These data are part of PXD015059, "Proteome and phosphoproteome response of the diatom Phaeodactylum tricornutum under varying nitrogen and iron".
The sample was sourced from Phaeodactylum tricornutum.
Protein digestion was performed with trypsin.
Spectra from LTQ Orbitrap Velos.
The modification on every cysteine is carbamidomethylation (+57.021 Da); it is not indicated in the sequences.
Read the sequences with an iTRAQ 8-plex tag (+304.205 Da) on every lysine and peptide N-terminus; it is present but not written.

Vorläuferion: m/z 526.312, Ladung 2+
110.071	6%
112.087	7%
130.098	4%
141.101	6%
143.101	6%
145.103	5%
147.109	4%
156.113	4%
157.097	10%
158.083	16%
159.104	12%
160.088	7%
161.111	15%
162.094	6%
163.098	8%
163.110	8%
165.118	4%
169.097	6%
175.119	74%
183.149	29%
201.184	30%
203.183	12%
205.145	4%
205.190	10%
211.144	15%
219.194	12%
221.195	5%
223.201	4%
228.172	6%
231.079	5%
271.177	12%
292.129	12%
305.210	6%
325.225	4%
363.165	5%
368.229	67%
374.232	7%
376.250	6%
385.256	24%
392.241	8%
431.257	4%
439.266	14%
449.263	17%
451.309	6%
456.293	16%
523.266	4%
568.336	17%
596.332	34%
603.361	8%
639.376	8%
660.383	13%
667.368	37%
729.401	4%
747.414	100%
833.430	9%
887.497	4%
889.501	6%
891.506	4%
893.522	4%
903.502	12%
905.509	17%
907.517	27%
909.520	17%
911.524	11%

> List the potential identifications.
SGFAPIR
Posterior probability: 98%
Lower-ranked matches: none

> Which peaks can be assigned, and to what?
immonium R-NH3 at 112.087 | y1 at 175.119 | y2-NH3 at 271.177 | cleaved tag at 305.210 | y3-NH3 at 368.229 | y3 at 385.256 | b1 at 392.241 | b2-H2O at 431.257 | y4-NH3 at 439.266 | b2 at 449.263 | y4 at 456.293 | a3 at 568.336 | b3 at 596.332 | y5 at 603.361 | a4 at 639.376 | y6 at 660.383 | b4 at 667.368

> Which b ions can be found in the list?
b1, b2, b3 and b4.

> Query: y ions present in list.
y1, y3, y4, y5 and y6.

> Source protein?
Branched-chain-amino-acid aminotransferase (PHATRDRAFT_43697, B7FT57), residues 163 to 169.